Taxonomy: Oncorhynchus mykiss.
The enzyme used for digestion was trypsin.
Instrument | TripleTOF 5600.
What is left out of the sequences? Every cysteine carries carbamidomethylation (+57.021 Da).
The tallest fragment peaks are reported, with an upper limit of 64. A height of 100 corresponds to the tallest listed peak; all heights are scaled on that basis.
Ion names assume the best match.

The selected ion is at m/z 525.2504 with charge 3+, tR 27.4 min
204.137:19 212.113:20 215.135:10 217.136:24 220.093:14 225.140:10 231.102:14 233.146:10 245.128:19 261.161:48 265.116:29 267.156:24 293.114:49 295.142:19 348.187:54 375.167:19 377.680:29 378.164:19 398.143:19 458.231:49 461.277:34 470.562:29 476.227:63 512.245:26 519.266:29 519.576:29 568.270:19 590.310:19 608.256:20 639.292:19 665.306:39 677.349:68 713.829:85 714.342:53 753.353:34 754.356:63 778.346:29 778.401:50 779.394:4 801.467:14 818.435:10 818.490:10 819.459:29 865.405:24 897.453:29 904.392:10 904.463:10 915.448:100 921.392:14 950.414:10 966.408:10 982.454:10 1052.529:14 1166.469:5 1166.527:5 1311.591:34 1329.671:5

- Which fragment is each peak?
  y2 +GK at 204.137; y4 +SG at 348.187; y5 +I at 461.277; y6 +E at 590.310; y7 +S at 677.349; y8 +T at 778.401; y9 +H at 915.448; y9^2 at 458.231; y10 +H at 1052.529; y12^2 +NY at 665.306; y13^2 +P at 713.829; y13^3 at 476.227; b2 +FP at 245.128; y9-18 at 897.453; y12-18 at 1311.591; b6-18 at 778.346; b8-18 at 966.408; a2 at 217.136; p-17^3 at 519.576; int. PNY at 375.167

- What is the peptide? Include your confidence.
  FPNYHHTSEISGGK
Certainty: 0.99
Next best: none close